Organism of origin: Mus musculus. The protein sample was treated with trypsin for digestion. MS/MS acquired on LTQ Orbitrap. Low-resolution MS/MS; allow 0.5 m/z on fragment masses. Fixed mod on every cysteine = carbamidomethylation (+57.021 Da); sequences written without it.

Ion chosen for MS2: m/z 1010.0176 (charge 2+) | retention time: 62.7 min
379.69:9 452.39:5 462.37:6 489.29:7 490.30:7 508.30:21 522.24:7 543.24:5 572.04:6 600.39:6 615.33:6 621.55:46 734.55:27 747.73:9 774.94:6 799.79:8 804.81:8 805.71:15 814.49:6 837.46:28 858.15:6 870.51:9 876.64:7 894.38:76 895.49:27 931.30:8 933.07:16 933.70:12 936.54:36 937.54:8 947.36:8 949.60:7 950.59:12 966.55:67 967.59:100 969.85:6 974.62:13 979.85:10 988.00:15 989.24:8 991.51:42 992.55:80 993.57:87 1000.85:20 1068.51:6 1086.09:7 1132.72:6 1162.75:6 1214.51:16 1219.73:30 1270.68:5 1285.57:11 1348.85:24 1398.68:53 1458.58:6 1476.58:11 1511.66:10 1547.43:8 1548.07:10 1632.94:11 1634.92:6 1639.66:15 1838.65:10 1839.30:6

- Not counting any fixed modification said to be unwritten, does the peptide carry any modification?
  Modified: yes (a heavy SILAC label on R19).

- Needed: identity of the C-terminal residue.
  R, arginine.

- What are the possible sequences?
  GPMVSAQESQAQAILQQAR[+6.0201] (confidence 0.99)

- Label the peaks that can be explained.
  490.30 -> y4-18, 508.30 -> y4, 543.24 -> b6, 621.55 -> y5, 734.55 -> y6, 805.71 -> y7, 870.51 -> b9-17, 933.07 -> y17^2, 933.70 -> y8, 1000.85 -> parent-18^2, 1068.51 -> b11-18, 1132.72 -> y10, 1214.51 -> b12, 1219.73 -> y11, 1285.57 -> b13, 1348.85 -> y12, 1398.68 -> b14, 1476.58 -> y13, 1511.66 -> b15, 1548.07 -> y14, 1634.92 -> y15, 1639.66 -> b16